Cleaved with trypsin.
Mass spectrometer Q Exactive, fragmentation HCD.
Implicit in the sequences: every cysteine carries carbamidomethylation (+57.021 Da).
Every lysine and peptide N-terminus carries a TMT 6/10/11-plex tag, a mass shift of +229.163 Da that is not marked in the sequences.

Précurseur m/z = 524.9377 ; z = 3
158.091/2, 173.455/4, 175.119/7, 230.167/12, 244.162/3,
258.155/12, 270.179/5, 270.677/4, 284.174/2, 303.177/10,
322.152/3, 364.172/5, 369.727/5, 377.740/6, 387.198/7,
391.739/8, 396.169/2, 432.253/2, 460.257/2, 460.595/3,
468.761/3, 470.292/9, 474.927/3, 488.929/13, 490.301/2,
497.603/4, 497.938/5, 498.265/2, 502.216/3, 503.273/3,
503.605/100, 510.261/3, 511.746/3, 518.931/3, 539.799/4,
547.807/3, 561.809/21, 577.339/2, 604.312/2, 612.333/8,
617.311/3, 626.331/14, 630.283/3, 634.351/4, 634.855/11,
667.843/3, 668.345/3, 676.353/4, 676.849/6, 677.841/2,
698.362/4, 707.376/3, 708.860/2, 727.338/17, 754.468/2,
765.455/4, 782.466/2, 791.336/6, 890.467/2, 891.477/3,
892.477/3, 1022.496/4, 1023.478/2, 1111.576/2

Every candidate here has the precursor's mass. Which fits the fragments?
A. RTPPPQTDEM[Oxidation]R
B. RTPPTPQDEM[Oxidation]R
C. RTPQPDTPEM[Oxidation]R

B
Counting the matched b and y ions gives 5 for A, 9 for B and 5 for C.

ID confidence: 99%
Identified fragments: {"158.091": "y1-NH3", "175.119": "y1", "244.162": "b2²⁺", "258.155": "y2-CH4SO", "284.174": "b3-NH3²⁺", "322.152": "y2", "364.172": "y6-CH4SO²⁺", "387.198": "y3-CH4SO", "391.739": "b5²⁺", "396.169": "y6²⁺", "470.292": "b2-NH3", "503.605": "prec-CH4SO³⁺", "518.931": "prec-H2O³⁺", "561.809": "b8²⁺", "626.331": "b9²⁺", "630.283": "y5-CH4SO", "727.338": "y6-CH4SO", "765.455": "b5-NH3", "782.466": "b5", "791.336": "y6"}